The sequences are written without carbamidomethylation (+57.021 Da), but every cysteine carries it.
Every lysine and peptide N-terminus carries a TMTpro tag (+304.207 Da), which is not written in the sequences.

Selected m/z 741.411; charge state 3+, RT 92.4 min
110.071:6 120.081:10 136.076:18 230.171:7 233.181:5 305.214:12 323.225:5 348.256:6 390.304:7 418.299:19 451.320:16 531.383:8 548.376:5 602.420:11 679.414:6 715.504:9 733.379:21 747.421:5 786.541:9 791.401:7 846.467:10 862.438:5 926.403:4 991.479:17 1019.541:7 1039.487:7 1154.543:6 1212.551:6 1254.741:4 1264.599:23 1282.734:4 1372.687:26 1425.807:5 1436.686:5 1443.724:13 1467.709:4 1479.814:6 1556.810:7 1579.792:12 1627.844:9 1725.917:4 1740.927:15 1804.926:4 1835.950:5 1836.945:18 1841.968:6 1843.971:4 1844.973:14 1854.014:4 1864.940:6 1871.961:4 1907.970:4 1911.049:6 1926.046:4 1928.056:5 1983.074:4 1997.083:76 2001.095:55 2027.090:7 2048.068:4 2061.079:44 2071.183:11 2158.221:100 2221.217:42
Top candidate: ILALAPTFEM(ox)NPMK with a sodium ion in place of a proton (+21.982 Da) (unlocalised)
Assignment confidence: 0.40
Observed mass: 2221.211 Da
Fragment matches:
120.081	immonium F
305.214	intact tag
390.304	a1
418.299	b1
451.320	y1
531.383	b2
602.420	b3
679.414	y3
715.504	b4
786.541	b5
1254.741	a9
1282.734	b9
1372.687	y9-CH4SO
1436.686	y9
1443.724	y10-CH4SO
1479.814	b11-CH4SO
1556.810	y11-CH4SO
1627.844	y12-CH4SO
1740.927	y13-CH4SO
1804.926	y13

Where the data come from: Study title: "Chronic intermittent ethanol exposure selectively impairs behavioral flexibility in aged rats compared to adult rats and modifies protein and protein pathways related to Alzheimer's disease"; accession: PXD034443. Derived from Rattus norvegicus. Recorded for this sample: material: hippocampus; time: aged (70 weeks old at start); tmt mix: ethanol gavage and water gavage rats; fraction: 23. Cleaved with trypsin. Instrument: Q Exactive HF.